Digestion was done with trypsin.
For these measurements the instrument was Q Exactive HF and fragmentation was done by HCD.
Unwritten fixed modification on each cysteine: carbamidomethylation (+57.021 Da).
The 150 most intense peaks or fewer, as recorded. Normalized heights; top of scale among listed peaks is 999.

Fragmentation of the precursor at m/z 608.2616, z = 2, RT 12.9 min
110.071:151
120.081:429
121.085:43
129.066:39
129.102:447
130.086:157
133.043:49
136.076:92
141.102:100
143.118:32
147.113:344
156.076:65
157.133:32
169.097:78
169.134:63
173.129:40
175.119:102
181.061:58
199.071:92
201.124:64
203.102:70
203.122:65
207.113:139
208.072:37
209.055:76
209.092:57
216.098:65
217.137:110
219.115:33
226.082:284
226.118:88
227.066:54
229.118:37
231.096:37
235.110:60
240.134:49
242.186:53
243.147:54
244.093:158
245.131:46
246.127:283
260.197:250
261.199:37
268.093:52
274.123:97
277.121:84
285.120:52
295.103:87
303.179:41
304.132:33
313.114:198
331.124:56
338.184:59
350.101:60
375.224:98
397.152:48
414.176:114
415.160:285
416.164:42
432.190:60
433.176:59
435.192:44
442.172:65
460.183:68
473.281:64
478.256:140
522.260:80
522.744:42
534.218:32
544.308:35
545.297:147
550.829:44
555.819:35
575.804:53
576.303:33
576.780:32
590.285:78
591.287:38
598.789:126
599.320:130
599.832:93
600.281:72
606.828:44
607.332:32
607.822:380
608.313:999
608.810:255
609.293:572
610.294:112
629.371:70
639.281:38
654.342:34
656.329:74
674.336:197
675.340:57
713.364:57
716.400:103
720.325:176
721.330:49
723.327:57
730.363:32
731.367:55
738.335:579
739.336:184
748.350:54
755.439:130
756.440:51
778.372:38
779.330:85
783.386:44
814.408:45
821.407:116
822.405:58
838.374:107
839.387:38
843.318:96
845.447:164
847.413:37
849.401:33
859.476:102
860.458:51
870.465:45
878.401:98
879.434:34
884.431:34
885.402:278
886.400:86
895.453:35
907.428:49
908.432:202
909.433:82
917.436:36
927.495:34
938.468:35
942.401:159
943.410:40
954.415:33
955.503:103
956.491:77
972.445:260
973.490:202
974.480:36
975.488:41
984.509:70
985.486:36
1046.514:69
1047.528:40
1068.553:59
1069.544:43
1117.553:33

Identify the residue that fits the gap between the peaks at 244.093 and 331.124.
Peak-to-peak difference 87.031; matches serine (S), residue mass 87.032.

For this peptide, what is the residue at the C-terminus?
Residue: lysine (K).

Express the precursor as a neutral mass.
(m/z − 1.00728) × 2 = 1214.509 Da.

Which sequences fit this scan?
ENSFESM[Oxidation]DLK
Assignment confidence: very high, 99%

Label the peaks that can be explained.
immonium F	120.081
immonium F isotope	121.085
y1-H2O	129.102
y1-NH3	130.086
y1	147.113
a2	216.098
b2-H2O	226.082
b2-NH3	227.066
y2-H2O	242.186
b2	244.093
y2	260.197
y2 isotope	261.199
b3-H2O	313.114
b3	331.124
internal SM[Oxidation]D	350.101
y3	375.224
b4-H2O	460.183
y4	522.260
y5-CH4SO	545.297
y6-CH4SO	674.336
y6-CH4SO isotope	675.340
y6-H2O	720.325
y6-H2O isotope	721.330
y6	738.335
y6 isotope	739.336
y7-CH4SO	821.407
y7-CH4SO isotope	822.405
y7	885.402
y7 isotope	886.400
y8-CH4SO	908.432
y8-CH4SO isotope	909.433

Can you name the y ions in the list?
y1, y2, y3, y4, y6 and y7.

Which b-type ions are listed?
b2 and b3.